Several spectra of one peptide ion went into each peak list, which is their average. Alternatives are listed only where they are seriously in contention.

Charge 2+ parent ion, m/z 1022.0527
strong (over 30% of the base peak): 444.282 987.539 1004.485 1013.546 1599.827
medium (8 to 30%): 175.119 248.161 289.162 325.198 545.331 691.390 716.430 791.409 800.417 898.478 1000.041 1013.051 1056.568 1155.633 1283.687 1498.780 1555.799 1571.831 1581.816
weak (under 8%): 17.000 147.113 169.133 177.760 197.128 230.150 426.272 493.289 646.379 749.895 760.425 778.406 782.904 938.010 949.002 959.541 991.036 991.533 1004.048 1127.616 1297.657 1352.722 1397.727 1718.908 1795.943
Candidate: APRPAPTPQAPAQNTTPVTK - 99%
Modified residues: none
Molecular formula: C89H147N27O28
Matched intensity: 77%
Cleavages seen: 13 of 19
Peak annotations: y4 at 444.282; b16 at 1599.827; precursor-17^2 at 1013.546; b10 at 987.539; y2 at 248.161; precursor-18^2 at 1013.051; a16 at 1571.831; b12 at 1155.633; y10 at 1056.568; b7 at 691.390; b3 at 325.198; b16-18 at 1581.816; b16^2 at 800.417; b16-18^2 at 791.409; y5 at 545.331; b18^2 at 898.478; b13 at 1283.687; b15 at 1498.780; a10 at 959.541; y13 at 1352.722; b14 at 1397.727; y7 at 760.425; y17 at 1718.908; b19^2 at 949.002; b18 at 1795.943; int PV at 197.128; y2-18 at 230.150; y18^2 at 938.010; y4-18 at 426.272; int PV-28 at 169.133; y11 at 1127.616; y1 at 147.113; y6 at 646.379; b5 at 493.289; b15^2 at 749.895

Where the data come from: The sample derives from Escherichia coli. Peptides were fragmented with HCD.